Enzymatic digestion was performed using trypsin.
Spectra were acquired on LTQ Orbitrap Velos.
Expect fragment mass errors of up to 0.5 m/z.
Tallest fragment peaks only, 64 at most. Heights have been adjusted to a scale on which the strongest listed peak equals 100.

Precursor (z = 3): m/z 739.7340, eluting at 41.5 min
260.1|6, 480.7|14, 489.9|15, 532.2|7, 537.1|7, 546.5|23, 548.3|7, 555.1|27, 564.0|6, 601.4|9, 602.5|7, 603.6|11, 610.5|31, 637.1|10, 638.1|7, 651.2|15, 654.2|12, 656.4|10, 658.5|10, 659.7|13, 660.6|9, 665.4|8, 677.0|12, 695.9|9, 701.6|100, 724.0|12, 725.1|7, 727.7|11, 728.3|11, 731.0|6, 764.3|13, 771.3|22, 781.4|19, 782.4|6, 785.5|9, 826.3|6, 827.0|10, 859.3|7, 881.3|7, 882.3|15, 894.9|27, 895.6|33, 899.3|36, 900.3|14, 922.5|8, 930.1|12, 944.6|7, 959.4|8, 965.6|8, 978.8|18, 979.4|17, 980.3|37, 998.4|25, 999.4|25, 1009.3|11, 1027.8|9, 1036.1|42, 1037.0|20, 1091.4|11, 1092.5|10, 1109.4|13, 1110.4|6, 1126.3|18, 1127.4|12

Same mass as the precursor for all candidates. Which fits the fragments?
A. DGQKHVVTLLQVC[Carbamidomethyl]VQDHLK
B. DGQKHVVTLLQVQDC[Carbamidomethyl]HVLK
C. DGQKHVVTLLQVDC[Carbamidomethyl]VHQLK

(B)
Matched b and y ions: 20 for A, 25 for B and 20 for C.

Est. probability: 0.99
Peak labels:
y2 260.1
b9-18(2+) 480.7
b9(2+) 489.9
b10(2+) 546.5
b5-18 548.3
y9(2+) 564.0
b11-18(2+) 601.4
b11(2+) 610.5
y5 656.4
b12(2+) 659.7
b6 665.4
y11(2+) 677.0
y18(3+) 701.6
b13(2+) 724.0
b7 764.3
y6 771.3
b14(2+) 781.4
y14(2+) 826.3
y7-18 881.3
y7-17 882.3
y15(2+) 894.9
y7 899.3
y7+i 900.3
b16(2+) 930.1
y16(2+) 959.4
b17(2+) 979.4
y8 998.4
b18(2+) 1036.1
b10 1091.4
y9-17 1109.4
y9-17+i 1110.4